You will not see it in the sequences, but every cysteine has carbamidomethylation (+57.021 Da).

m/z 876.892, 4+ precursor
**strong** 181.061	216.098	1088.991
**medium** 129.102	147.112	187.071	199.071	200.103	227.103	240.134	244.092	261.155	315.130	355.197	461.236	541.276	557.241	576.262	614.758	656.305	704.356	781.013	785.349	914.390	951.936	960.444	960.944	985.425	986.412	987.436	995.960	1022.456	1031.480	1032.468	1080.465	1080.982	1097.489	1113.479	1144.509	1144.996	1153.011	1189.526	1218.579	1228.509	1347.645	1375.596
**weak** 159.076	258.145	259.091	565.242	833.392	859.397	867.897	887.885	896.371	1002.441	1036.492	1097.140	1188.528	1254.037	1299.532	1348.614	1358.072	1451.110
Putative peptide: SQPEKWDEEAQDAAGEEEKEQEKEKDAENK
Probability: 99%
Elemental formula: C144H222N40O62; Matched intensity: 61%; Bond coverage: 14 of 29; From protein: Cancer/testis antigen 47A (CT47A1, Q5JQC4); Protein positions: 252-281; Precursor neutral mass: 3503.539 Da; Order taken from the database: S1-Q2, P3-E9, G15-K19, E20-K23, A27-E28
Ions assigned: y1-H2O at 129.102 | y1 at 147.112 | internal-DA-CO at 159.076 | internal-DA at 187.071 | b2-NH3 at 199.071 | internal-AQ at 200.103 | b2 at 216.098 | internal-PE at 227.103 | internal-EK-H2O at 240.134 | internal-QD at 244.092 | internal-EK at 258.145 | internal-EE at 259.091 | y2 at 261.155 | internal-AQD at 315.130 | internal-PEK at 355.197 | y4 at 461.236 | internal-PEKW at 541.276 | b9++ at 565.242 | y5 at 576.262 | internal-PEKWD at 656.305 | y6 at 704.356 | internal-PEKWDE at 785.349 | y7 at 833.392 | y16-NH3++ at 951.936 | y16++ at 960.444 | y16++ isotope at 960.944 | y17++ at 995.960 | y18++ at 1031.480 | y19++ at 1088.991 | y20-NH3++ at 1144.509 | y20++ at 1153.011 | y11 at 1347.645

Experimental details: organism=Homo sapiens. The digestion used trypsin. Ions fragmented via HCD.